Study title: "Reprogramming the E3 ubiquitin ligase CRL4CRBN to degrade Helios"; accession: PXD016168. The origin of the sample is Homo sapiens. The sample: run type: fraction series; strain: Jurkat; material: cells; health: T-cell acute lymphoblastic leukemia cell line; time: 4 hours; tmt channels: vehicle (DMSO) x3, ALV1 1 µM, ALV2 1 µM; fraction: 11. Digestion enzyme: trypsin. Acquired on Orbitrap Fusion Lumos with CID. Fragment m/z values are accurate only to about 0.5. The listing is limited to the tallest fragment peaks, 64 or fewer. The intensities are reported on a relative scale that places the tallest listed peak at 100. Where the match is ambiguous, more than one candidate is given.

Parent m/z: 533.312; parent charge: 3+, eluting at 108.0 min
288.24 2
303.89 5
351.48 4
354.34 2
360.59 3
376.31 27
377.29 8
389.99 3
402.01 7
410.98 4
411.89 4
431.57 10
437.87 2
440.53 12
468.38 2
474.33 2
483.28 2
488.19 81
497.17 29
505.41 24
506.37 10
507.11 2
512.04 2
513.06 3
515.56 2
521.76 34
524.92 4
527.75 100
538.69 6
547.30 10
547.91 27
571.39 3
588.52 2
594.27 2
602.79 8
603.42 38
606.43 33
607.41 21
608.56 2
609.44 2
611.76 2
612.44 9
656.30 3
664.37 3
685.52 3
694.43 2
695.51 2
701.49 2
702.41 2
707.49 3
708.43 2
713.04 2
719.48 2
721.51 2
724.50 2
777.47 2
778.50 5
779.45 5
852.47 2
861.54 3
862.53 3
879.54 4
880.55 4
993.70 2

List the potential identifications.
  [+229.1629]-NSYLATLTEK[+229.1629] | 99%

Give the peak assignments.
y3++ at 303.89; y1 at 376.31; y1 13C at 377.29; y5++ at 410.98; b6-H2O++ at 431.57; b6++ at 440.53; b7++ at 497.17; y2 at 505.41; y2 13C at 506.37; prec-H2O+++ at 527.75; b8++ at 547.30; b3 at 594.27; b9-H2O++ at 602.79; y3 at 606.43; b4 at 707.49; b4 13C at 708.43; b5 at 778.50; b6-H2O at 861.54; b6-NH3 at 862.53; b6 at 879.54

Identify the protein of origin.
E3 ubiquitin-protein ligase RFWD3 (RFWD3, Q6PCD5), residues 757 to 766.

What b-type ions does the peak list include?
b3, b4, b5, b6, b7 and b8.